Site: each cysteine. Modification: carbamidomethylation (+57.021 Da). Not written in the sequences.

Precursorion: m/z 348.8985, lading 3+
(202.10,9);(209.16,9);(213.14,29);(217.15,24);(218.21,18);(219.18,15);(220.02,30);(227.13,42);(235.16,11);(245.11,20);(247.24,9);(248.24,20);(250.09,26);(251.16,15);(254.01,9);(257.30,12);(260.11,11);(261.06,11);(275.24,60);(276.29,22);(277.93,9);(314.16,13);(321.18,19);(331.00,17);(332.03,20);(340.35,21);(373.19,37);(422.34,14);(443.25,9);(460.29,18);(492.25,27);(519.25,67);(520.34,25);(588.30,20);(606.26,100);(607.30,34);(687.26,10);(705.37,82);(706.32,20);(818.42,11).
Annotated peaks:
209.16 b2-18
220.02 b4^2
227.13 b2
260.11 y4^2
275.24 y2
340.35 b3
422.34 y3
519.25 y4
520.34 y4 isotope
588.30 y5-18
606.26 y5
607.30 y5 isotope
705.37 y6
706.32 y6 isotope
818.42 y7
Sequence: IIIVSPFKK
Conf.: secure
Not ruled out: nothing close
Formula: C52H89N11O11
Mass error: -0.6 ppm
Explained intensity: 56%
Bonds covered: 6 of 8
Measured neutral mass: 1043.674 Da
Stretches of unproven order: none

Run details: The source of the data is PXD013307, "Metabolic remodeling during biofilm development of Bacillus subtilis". The sample material stems from Bacillus subtilis subsp. subtilis NCIB 3610 = ATCC 6051 = DSM 10. Experimental condition: strain: NCIB 3610; material: pellicle biofilm cells; time: 28 h. The peptides result from digestion with trypsin. How were the ions fragmented? By HCD. Fragments were measured at unit resolution, so match them within 0.5 m/z.